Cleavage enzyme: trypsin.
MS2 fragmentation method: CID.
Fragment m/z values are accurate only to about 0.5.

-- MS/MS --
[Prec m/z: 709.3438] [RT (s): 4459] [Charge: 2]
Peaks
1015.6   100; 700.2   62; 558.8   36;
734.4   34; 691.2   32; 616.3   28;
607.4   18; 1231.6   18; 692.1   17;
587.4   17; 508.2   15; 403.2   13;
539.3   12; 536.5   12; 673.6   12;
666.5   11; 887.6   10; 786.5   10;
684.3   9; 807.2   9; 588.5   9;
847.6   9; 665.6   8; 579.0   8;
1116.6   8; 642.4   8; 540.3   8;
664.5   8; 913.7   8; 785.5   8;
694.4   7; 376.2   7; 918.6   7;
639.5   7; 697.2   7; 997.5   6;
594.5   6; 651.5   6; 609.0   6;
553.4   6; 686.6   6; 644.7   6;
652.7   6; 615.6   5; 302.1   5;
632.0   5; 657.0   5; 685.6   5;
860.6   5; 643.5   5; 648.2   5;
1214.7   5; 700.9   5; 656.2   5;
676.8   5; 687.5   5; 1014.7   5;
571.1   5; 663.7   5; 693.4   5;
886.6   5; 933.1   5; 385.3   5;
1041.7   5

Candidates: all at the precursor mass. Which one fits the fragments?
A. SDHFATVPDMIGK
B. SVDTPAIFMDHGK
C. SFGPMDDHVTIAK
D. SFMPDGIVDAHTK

B, peptide SVDTPAIFMDHGK. Matched b and y ion counts: 5 for A, 17 for B, 2 for C and 4 for D.

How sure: 0.99
Matched peaks: y9 (1015.6) | precursor-18^2 (700.2) | y10^2 (558.8) | y6 (734.4) | y11^2 (616.3) | y11-18^2 (607.4) | y11 (1231.6) | y5 (587.4) | y9^2 (508.2) | b4 (403.2) | b7 (684.3) | y7 (847.6) | y10 (1116.6) | y8 (918.6) | y9-18 (997.5) | b6-18 (553.4) | b3 (302.1) | b4-18 (385.3)